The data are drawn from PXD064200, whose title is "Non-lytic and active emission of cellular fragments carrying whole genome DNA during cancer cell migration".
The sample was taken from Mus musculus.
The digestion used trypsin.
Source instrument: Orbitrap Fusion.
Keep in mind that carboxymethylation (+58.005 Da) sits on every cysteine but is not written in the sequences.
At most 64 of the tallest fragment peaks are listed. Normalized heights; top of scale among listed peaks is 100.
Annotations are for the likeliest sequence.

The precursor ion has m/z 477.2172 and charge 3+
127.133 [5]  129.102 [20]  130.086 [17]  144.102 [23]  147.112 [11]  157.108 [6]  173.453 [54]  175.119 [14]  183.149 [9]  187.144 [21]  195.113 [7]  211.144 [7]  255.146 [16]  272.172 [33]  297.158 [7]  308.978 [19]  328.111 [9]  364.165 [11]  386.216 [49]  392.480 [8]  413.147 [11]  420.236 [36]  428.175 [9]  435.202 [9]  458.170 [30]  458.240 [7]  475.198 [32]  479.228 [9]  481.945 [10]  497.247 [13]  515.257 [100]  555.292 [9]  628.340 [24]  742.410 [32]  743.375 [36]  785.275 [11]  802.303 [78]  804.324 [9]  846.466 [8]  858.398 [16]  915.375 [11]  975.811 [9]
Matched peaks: [(175.119, "y1 +R"), (272.172, "y2 +P"), (386.216, "y3 +N"), (515.257, "y4 +E"), (628.340, "y5 +I"), (743.375, "y6 +D"), (858.398, "y7 +S[+27.9949]"), (475.198, "b4"), (802.303, "b7 +PS[+27.9949]D"), (915.375, "b8 +I"), (157.108, "y1-H2O"), (255.146, "y2-NH3"), (497.247, "y4-H2O"), (458.170, "b4-NH3"), (785.275, "b7-NH3"), (328.111, "internal PS[+27.9949]D")]
Best hit: KGCQPS[+27.9949]DIENPR, 0.90
Precursor mass error: -0.4 ppm; Matched intensity: 56%; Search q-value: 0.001; Species: Mus musculus; Stretches of unproven order: K1-Q4